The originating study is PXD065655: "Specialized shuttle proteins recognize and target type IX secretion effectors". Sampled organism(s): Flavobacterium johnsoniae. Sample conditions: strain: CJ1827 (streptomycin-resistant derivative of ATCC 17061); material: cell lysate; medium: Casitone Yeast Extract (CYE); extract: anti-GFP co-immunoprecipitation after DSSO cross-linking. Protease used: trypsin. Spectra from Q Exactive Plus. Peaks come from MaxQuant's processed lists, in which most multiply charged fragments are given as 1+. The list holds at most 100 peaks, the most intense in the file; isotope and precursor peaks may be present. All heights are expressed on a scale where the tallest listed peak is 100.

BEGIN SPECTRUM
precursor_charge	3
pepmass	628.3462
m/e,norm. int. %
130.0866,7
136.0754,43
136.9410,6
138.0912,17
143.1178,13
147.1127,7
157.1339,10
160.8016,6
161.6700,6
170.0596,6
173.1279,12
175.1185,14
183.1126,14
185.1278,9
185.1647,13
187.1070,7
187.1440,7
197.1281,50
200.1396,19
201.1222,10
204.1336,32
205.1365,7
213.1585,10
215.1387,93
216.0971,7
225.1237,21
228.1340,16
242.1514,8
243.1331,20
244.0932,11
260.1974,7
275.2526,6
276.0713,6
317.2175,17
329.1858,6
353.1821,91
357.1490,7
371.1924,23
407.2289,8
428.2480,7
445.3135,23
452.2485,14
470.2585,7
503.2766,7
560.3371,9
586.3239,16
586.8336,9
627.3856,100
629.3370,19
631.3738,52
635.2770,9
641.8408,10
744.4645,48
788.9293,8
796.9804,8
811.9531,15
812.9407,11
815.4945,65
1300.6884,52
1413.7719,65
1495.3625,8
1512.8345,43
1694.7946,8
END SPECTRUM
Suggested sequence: EIQVIENNQALADKLK(+57.02) - about even; else EIQVIENNQALADK(+57.02)LK - less likely
Same sequence; the site is what is uncertain.
Peak assignments for the leading candidate:
157.13 internal AL-CO
185.13 internal AL
185.16 internal VI-CO
187.11 y1-NH3
200.14 internal QV-CO
204.13 y1
205.14 y1 isotope
213.16 internal VI
215.14 a2
216.10 internal EN-CO
225.12 b2-H2O
228.13 internal QV
242.15 internal IQ
243.13 b2
244.09 internal EN
317.22 y2
353.18 b3-H2O
357.15 internal NNQ
371.19 b3
428.25 internal LADK
445.31 y3
452.25 b4-H2O
470.26 b4
560.34 y4
586.32 y10²⁺
631.37 y5
641.84 y11-H2O²⁺
744.46 y6
811.95 y14-H2O²⁺
815.49 y7
1300.69 y11
1413.77 y12
1512.83 y13